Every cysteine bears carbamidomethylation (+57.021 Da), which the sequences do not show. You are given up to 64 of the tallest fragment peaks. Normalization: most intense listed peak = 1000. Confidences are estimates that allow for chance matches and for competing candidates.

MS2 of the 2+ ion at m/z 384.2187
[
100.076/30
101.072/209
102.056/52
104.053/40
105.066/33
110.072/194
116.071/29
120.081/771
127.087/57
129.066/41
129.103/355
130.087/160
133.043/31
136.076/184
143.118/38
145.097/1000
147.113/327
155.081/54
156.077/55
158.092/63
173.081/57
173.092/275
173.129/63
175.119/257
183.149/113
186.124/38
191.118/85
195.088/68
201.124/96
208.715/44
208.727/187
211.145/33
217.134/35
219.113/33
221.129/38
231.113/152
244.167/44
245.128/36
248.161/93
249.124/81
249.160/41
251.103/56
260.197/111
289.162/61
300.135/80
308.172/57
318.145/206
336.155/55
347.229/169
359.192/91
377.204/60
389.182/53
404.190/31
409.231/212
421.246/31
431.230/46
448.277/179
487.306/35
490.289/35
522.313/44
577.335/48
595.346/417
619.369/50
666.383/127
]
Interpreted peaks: immonium F = 120.081, y1-H2O = 129.103, y1-NH3 = 130.087, a2 = 145.097, y1 = 147.113, b2-H2O = 155.081, b2 = 173.092, internal SI-CO = 173.129, internal AF-CO = 191.118, internal SI = 201.124, internal AF = 219.113, internal FT-CO = 221.129, internal FT-H2O = 231.113, internal FT = 249.124, y2 = 260.197, internal FTS-H2O = 318.145, internal FTS = 336.155, y3 = 347.229, y4 = 448.277, y5-H2O = 577.335, y5 = 595.346, y6 = 666.383
Candidate: TAFTSIK, probability 99%
Molecular formula: C35H58N8O11
Matched intensity: 61%
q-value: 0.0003
Neutral mass: 766.423 Da

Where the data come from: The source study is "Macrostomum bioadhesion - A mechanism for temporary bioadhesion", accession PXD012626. The sample is from Macrostomum lignano. Recorded for this sample: strain: DV1; material: tail tissue; extract: deglycosylated. Cleavage enzyme: trypsin. Acquisition: HCD on Q Exactive.